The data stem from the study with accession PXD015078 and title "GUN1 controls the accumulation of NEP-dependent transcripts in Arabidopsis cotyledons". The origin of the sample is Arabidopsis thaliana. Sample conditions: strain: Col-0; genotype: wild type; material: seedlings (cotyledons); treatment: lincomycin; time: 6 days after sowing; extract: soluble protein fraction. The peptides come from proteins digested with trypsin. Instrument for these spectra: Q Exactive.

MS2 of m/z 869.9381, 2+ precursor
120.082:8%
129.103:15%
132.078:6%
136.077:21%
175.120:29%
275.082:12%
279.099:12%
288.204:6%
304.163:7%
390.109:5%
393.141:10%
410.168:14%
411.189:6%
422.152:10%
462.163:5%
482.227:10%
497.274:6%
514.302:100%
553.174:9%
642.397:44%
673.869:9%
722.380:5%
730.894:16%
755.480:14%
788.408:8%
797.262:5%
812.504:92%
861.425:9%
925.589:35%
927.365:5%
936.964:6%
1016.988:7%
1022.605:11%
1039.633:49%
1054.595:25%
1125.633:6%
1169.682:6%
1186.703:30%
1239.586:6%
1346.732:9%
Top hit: YDNC(cam)FNLGIKPIER
Assignment confidence: 0.99
Modifications: carbamidomethylation on C4
Formula: C77H119N21O23S
Monoisotopic mass: 1737.8508 Da
Bonds covered: 12 of 13
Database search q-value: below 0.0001
Measured neutral mass: 1737.862 Da
Order not shown by the fragments: P11-I12
Explained peaks:
ion	m/z
y1	175.120
y2	304.163
y4	514.302
y5	642.397
y6	755.480
y7	812.504
y8	925.589
y9	1039.633
y10	1186.703
y11	1346.732
y11^2	673.869
y12^2	730.894
y13^2	788.408
b2	279.099
b3	393.141
b4	553.174
b7	927.365
y4-NH3	497.274
y9-NH3	1022.605
y10-NH3	1169.682
y12-NH3^2	722.380
b6-NH3	797.262
p-NH3^2	861.425
int(NC(cam))	275.082
int(DNC(cam))	390.109
int(NC(cam)F)	422.152
imm. F	120.082
imm. Y	136.077